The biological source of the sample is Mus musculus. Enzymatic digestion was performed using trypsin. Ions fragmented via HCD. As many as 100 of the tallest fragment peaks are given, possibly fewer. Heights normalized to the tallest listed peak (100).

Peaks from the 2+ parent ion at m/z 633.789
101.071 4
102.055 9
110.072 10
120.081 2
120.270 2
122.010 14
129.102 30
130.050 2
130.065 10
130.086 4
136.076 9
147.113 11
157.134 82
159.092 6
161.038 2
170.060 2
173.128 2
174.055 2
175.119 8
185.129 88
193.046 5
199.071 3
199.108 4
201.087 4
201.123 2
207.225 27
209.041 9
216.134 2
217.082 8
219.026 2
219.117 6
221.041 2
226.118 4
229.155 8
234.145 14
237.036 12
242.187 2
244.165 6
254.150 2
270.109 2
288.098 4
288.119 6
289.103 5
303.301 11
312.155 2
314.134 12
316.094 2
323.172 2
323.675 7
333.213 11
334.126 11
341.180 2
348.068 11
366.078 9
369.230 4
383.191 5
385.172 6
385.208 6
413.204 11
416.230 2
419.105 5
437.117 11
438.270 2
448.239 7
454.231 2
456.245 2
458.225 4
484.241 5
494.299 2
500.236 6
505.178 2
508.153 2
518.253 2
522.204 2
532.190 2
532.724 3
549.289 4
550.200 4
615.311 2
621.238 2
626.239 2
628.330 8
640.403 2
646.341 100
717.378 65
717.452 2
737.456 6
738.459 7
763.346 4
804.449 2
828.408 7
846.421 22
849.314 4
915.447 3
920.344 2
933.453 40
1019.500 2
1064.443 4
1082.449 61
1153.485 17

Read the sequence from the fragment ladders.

The precursor has m/z 633.789 and charge 2+, which gives a neutral mass of 1265.563 Da.

y ions read from the C-terminal end; the starting point is water plus a proton (19.018):
y1 147.113: +128.095 = K
y2 234.145: +87.032 = S
y3 333.213: +99.068 = V
y4 448.239: +115.026 = D
y5 549.289: +101.050 = T
y6 646.341: +97.052 = P
y7 717.378: +71.037 = A
y8 846.421: +129.043 = E
y9 933.453: +87.032 = S
y10 1082.449: +148.996 = C(+45.99)
y11 1153.485: +71.036 = A
Interval from the last y ion to the full peptide (MH+): 113.09 = L/I

Reading the b ions from the N-terminus, with a proton (1.007) as the start:
b2 185.129: +184.122 = possibly A + L/I (order not shown)
b3 334.126: +148.997 = C(+45.99)
b5 550.200: +216.074 = possibly D + T, or E + S (order not shown)
b6 621.238: +71.038 = A

The spectrum matches LAC(mmts)SEAPTDVSK, whose calculated mass is 1265.563 Da. The steps do not tell L from I, so the letters chosen there are not shown by the ladders.

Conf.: 99%
Assignments:
102.055,E immonium
129.102,y1-18
130.086,y1-17
147.113,y1
157.134,a2
185.129,b2
193.046,internal-AC(mmts)-28
199.071,internal-SE-18
199.108,internal-PT
201.087,internal-EA
209.041,internal-C(mmts)S-28
216.134,y2-18
217.082,internal-SE
219.026,internal-C(mmts)S-18
221.041,internal-AC(mmts)
234.145,y2
237.036,internal-C(mmts)S
270.109,internal-SEA-18
288.119,internal-SEA
314.134,internal-PTD
323.675,y6^2+
333.213,y3
334.126,b3
348.068,internal-C(mmts)SE-18
366.078,internal-C(mmts)SE
385.172,internal-SEAP
413.204,internal-PTDV
437.117,internal-AC(mmts)SE
448.239,y4
458.225,y9-18^2+
500.236,internal-PTDVS
522.204,a5
532.190,b5-18
532.724,y10-18^2+
549.289,y5
550.200,b5
621.238,b6
628.330,y6-18
646.341,y6
717.378,y7
828.408,y8-18
846.421,y8
915.447,y9-18
933.453,y9
1064.443,y10-18
1082.449,y10
1153.485,y11